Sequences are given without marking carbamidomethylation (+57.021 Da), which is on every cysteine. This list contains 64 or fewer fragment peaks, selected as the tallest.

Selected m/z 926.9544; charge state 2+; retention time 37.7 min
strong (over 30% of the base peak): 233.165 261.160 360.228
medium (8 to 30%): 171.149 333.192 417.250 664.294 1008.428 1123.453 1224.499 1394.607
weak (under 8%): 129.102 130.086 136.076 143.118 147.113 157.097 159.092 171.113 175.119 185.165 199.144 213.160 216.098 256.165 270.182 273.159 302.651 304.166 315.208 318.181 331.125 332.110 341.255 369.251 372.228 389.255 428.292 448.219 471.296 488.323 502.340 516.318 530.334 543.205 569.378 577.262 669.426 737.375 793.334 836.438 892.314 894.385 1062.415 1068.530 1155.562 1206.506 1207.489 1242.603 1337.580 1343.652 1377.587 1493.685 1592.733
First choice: FLVVGITDNTESEDWK
Certainty: 99%
Mods: none; Formula: C83H125N19O29; Mass error: +2.8 ppm; Cleavages seen: 14 of 15; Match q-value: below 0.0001; Taxon: Echinococcus multilocularis; Precursor neutral mass: 1851.894 Da; Order taken from the database: F1-L2
Matched peaks: 129.102 y1-H2O, 130.086 y1-NH3, 143.118 internal-GI-CO, 147.113 y1, 157.097 internal-VG, 159.092 W immonium, 171.113 internal-GI, 171.149 internal-VV-CO, 185.165 internal-LV-CO, 199.144 internal-VV, 213.160 internal-LV, 216.098 internal-NT, 233.165 a2, 256.165 internal-VVG, 261.160 b2, 270.182 internal-VGI, 331.125 internal-TDN, 332.110 internal-SED, 333.192 y2, 360.228 b3, 369.251 internal-LVVG, 448.219 y3, 488.323 a5, 516.318 b5, 577.262 y4, 664.294 y5, 793.334 y6, 894.385 y7, 1008.428 y8, 1123.453 y9, 1224.499 y10, 1337.580 y11, 1377.587 y12-NH3, 1394.607 y12, 1493.685 y13, 1592.733 y14

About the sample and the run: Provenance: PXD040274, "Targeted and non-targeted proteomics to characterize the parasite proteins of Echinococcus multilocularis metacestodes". The sample comes from Echinococcus multilocularis. The study characterises the proteome of in vitro grown Echinococcus multilocularis metacestodes, comparing vesicle tissue, vesicle fluid and conditioned culture medium, plus vesicle fluid from infected mice, and uses targeted proteomics to follow uptake of HA-tagged antigen B subunits. Protein digestion was performed with trypsin. The technique used to fragment the peptides was HCD.